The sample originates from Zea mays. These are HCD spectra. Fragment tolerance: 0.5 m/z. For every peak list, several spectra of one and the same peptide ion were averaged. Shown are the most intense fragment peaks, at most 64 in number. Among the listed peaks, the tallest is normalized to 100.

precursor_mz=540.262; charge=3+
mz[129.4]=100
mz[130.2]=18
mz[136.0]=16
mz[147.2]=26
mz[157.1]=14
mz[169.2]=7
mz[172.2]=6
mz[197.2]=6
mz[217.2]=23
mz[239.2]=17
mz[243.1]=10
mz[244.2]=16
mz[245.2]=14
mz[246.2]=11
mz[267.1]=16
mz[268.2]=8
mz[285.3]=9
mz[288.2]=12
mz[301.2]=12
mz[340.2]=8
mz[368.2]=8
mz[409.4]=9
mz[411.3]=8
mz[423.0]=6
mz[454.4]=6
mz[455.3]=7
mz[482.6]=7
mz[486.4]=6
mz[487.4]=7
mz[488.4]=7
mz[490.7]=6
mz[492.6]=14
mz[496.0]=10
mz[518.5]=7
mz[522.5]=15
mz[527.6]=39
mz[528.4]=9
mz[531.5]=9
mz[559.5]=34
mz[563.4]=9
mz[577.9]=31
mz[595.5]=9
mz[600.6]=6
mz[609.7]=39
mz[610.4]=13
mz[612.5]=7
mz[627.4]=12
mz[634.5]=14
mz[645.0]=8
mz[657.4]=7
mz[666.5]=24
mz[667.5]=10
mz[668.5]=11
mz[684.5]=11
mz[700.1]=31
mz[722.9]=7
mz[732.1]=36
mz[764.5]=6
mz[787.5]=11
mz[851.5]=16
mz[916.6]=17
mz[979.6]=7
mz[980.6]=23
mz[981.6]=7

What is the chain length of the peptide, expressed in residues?
14 amino acid residues.

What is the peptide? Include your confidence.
{"GVMLTHESHAM(+15.99)YVK": "very high, 99%"}

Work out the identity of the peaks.
y1 at 147.2; y2 at 246.2; y3 at 409.4; y5 at 627.4; y6 at 764.5; y7 at 851.5; y8 at 980.6; y9^2+ at 559.5; y10^2+ at 609.7; y11^2+ at 666.5; y12^2+ at 732.1; b2 at 157.1; b3 at 288.2; y11-H2O^2+ at 657.4; y12-H2O^2+ at 722.9; y8 isotope at 981.6

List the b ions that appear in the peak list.
b2 and b3.